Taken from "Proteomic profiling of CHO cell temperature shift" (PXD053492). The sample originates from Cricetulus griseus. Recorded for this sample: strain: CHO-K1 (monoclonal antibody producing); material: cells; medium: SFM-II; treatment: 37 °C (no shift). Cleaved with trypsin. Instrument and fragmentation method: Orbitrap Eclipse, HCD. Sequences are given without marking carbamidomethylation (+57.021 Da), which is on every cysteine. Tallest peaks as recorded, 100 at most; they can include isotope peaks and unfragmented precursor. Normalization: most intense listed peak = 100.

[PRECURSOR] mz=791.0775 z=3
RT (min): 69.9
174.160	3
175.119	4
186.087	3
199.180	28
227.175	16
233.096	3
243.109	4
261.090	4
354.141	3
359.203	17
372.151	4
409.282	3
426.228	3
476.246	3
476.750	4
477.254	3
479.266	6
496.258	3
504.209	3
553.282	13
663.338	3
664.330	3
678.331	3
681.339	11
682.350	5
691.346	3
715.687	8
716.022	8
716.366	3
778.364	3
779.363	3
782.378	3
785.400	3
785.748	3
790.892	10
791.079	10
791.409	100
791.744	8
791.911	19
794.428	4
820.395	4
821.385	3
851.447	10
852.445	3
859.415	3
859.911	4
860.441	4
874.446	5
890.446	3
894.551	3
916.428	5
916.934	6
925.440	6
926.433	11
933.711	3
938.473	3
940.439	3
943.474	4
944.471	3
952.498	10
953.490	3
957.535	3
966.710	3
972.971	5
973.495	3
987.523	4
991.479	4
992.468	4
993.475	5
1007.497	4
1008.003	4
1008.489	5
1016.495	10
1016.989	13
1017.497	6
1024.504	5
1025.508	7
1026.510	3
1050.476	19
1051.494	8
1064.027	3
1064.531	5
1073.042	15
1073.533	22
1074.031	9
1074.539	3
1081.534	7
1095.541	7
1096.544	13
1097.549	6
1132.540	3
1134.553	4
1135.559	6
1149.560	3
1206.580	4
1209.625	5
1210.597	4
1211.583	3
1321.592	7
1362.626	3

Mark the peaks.
175.119 → y1+
186.087 → internal QG
199.180 → a2+
227.175 → b2+
359.203 → y3+
409.282 → b4-H2O+
426.228 → y8++
476.750 → y9++
477.254 → y9++ isotope
496.258 → y4+
553.282 → y5+
663.338 → y6-H2O+
678.331 → y12-H2O++
681.339 → y6+
715.687 → y19+++
716.022 → y19+++ isotope
785.400 → p-NH3+++
791.079 → p+++
794.428 → y7+
851.447 → y8+
852.445 → y8+ isotope
859.415 → y15++
859.911 → y15++ isotope
916.428 → y16++
916.934 → y16++ isotope
938.473 → b17++
952.498 → y9+
972.971 → y17++
1007.497 → y18-H2O++
1008.003 → y18-H2O++ isotope
1016.495 → y18++
1016.989 → y18++ isotope
1017.497 → y18++ 2nd isotope
1064.027 → y19-H2O++
1064.531 → y10-NH3+
1073.042 → y19++
1081.534 → y10+
1210.597 → y11+

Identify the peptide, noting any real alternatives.
LILSLNKDTYEETGLQGHPSR (confident)